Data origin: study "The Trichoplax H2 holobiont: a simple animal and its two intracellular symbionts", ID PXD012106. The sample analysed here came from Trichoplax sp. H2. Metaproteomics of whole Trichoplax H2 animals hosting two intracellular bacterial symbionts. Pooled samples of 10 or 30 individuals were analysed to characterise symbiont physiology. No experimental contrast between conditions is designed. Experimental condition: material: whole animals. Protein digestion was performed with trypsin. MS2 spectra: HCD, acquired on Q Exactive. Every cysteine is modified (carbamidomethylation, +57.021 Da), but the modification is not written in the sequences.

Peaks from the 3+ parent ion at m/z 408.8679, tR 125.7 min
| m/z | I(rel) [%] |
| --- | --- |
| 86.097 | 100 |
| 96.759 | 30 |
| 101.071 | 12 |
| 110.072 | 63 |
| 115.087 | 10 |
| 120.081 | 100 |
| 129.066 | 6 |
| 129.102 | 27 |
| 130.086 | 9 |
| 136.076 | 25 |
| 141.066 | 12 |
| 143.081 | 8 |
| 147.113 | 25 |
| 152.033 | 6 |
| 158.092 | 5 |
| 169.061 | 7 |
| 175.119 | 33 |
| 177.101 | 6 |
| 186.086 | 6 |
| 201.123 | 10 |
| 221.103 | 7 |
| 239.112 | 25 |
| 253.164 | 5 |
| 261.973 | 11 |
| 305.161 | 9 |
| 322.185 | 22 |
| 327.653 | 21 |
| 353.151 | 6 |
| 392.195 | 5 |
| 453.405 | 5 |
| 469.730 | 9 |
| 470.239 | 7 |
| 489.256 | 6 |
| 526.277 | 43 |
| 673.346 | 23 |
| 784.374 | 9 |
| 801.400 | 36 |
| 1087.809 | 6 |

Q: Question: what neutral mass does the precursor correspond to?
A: From (m/z − 1.00728) × 3 we get 1223.582 Da.

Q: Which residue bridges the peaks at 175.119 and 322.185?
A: A residue mass of 147.068, that of phenylalanine (F), matches the observed gap of 147.066.

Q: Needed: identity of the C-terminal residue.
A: Arginine, R.

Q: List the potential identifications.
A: ANTHQFGFFR
Assignment confidence: 0.99

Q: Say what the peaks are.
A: 175.119 (y_1), 322.185 (y_2), 526.277 (y_4), 673.346 (y_5), 801.400 (y_6), 469.730 (y_7^2), 186.086 (b_2), 305.161 (y_2-17), 784.374 (y_6-17), 169.061 (b_2-17), 158.092 (a_2), 221.103 (internal TH-18), 239.112 (internal TH), 101.071 (Imm-Q), 110.072 (Imm-H), 120.081 (Imm-F)

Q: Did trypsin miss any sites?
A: Missed sites: 0.